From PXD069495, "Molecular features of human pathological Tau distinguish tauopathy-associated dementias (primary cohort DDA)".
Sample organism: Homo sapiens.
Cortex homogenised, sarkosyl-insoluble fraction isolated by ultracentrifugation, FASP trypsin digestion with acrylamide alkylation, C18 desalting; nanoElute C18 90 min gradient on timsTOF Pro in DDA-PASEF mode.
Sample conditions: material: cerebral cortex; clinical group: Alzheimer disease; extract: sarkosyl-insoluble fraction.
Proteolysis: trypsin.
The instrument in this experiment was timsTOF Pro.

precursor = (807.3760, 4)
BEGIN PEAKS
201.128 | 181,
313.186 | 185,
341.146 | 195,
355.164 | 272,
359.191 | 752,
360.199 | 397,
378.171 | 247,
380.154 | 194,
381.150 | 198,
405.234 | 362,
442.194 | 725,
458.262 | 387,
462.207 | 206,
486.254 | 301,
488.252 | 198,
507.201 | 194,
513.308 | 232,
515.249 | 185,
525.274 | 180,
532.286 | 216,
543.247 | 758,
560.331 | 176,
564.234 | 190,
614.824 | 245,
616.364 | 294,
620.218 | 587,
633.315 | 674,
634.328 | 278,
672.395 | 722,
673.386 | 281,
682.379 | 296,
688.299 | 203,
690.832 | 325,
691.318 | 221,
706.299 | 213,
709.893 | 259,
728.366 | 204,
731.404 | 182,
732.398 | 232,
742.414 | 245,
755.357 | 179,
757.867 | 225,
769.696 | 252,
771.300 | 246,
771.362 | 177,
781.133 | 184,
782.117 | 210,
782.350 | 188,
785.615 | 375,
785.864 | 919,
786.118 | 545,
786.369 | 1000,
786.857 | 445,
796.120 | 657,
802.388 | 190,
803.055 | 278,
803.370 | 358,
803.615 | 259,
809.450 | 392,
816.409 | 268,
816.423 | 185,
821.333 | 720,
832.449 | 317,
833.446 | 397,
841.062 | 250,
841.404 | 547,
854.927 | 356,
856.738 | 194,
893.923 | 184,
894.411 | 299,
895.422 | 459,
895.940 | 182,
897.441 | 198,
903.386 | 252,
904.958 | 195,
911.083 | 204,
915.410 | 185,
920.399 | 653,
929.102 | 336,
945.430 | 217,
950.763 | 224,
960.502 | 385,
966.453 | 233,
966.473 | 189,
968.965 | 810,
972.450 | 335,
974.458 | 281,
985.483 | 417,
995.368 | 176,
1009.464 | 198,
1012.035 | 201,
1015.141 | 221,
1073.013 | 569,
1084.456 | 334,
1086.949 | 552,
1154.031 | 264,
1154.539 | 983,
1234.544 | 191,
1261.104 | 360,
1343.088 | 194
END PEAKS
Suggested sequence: SPQETYDVYC[+71.0371]YVDHLDGDVFHLTVPS[+27.9949]K - unlikely, 20%; alternatively SPQETYDVYC[+71.0371]YVDHLDGDVFHLTVPSK[+27.9949] - unlikely, 15%
Neutral mass: 3225.475 Da
Fragment annotation (top candidate): internal PQE 355.164; y3+ 359.191; y7++ 405.234; b4+ 442.194; y4+ 458.262; a5+ 515.249; b5+ 543.247; y6+ 672.395; b6-H2O+ 688.299; b6+ 706.299; y13++ 728.366; y19+++ 769.696; y26++++ 785.615; y26++++ M+1 785.864; y26++++ M+2 786.118; y26++++ M+3 786.369; y7+ 809.450; b7+ 821.333; y21+++ 841.062; y21+++ M+1 841.404; y22+++ 895.422; b8-NH3+ 903.386; b8+ 920.399; y23+++ 929.102; y17++ 985.483; y19++ 1154.031; y21++ 1261.104